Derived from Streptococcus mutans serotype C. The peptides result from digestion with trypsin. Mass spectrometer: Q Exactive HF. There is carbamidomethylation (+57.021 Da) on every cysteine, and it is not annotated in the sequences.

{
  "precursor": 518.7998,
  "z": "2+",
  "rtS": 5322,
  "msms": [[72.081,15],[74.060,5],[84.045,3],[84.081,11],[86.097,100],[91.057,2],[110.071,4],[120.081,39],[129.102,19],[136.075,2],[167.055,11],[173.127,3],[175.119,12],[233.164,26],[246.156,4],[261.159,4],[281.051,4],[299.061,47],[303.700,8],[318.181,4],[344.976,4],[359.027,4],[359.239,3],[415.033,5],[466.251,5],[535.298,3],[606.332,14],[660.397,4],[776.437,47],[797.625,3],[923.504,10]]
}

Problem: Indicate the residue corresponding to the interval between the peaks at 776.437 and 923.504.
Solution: A gap of 147.067 fits phenylalanine (F), residue mass 147.068.

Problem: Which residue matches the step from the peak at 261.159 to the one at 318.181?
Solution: The peaks are 57.022 apart, matching glycine (G) with residue mass 57.021.

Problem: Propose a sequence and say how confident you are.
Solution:
#1 IFGLANFVR | very high

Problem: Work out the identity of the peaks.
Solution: 86.097 = Imm-L/I, 776.437 = y7, 120.081 = Imm-F, 233.164 = a2, 72.081 = Imm-V, 606.332 = y5, 175.119 = y1, 923.504 = y8, 261.159 = b2, 318.181 = b3, 535.298 = y4

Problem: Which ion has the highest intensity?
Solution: The peak at m/z 86.097 is assigned to Imm-L/I, which represents the immonium ion of leucine or isoleucine.

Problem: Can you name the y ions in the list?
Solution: y1, y4, y5, y7 and y8.

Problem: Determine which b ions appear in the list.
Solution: b2 and b3.

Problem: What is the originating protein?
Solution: Cell division protein FtsX (ftsX, A0AAX1K357), residues 176 to 184.